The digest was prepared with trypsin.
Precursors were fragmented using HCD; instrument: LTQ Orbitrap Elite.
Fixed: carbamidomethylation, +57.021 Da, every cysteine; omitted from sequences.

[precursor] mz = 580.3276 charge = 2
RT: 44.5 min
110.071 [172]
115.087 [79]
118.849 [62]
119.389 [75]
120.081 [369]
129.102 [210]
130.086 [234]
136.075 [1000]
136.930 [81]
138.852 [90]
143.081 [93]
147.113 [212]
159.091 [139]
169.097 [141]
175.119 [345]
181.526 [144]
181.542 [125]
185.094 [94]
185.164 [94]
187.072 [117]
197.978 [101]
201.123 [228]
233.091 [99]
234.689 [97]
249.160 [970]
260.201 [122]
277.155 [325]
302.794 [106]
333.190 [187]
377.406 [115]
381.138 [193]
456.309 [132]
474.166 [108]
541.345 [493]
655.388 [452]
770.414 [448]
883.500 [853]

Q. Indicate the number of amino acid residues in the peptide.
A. It contains 10 residues.

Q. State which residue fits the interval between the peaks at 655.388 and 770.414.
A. Gap of 115.026 observed, consistent with residue mass 115.027 for aspartate (D).

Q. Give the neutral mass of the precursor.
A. Neutral mass: 1158.641 Da; formula: (m/z − 1.00728) × 2.

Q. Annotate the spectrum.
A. y1 at 175.119 | y5 at 541.345 | y6 at 655.388 | y7 at 770.414 | y8 at 883.500 | b2 at 277.155 | a2 at 249.160 | int. PA at 169.097 | Imm-Y at 136.075

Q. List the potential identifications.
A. YLLDNPAVVR
Confidence: high

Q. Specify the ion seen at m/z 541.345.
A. Ion: y5. m/z: 541.345. Corresponds to the last 5 residues (PAVVR), charge 1+.